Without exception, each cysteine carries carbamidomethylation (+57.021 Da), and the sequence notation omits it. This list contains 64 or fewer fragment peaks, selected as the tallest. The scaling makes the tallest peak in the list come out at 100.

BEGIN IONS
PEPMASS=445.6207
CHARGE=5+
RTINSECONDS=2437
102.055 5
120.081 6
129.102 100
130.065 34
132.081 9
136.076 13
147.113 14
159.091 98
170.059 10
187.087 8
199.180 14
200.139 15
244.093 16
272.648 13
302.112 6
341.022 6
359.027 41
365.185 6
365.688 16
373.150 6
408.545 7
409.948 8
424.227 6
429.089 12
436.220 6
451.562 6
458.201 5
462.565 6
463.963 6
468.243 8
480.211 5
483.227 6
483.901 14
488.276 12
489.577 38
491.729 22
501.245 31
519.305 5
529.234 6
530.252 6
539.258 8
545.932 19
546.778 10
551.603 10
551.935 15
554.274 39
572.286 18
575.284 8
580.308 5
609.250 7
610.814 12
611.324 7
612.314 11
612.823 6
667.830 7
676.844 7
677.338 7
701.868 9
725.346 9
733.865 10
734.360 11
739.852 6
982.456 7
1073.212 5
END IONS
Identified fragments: [(147.113, "y1"), (365.185, "y3"), (480.211, "y4"), (609.250, "y5"), (982.456, "y9"), (491.729, "y9^2"), (612.314, "y11^2"), (408.545, "y11^3"), (676.844, "y12^2"), (451.562, "y12^3"), (733.865, "y13^2"), (489.577, "y13^3"), (551.603, "y14^3"), (575.284, "y15^3"), (200.139, "b2"), (501.245, "b4"), (572.286, "b5"), (129.102, "y1-H2O"), (546.778, "y10-H2O^2"), (667.830, "y12-H2O^2"), (725.346, "y13-NH3^2"), (483.227, "b4-H2O"), (554.274, "b5-H2O"), (612.823, "b10-H2O^2"), (244.093, "NE internal"), (302.112, "WD internal"), (373.150, "WDA internal"), (102.055, "Imm-E"), (159.091, "Imm-W"), (551.935, "y14^3 13C"), (734.360, "y13^2 13C")]
Suggested sequence: AKWDAWNELKGTSKEDAM[Oxidation]K
Confidence: 0.99
Next best: n/a
Mods: oxidation on M18
Calculated monoisotopic mass: 2223.0630 Da
Backbone bonds with an ion: 11 of 18
Precursor neutral mass: 2223.067 Da

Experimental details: Sample: Homo sapiens. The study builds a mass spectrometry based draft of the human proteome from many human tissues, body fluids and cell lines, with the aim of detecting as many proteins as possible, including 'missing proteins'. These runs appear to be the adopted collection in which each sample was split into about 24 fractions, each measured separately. enzyme=trypsin. Ion dissociation was performed by HCD.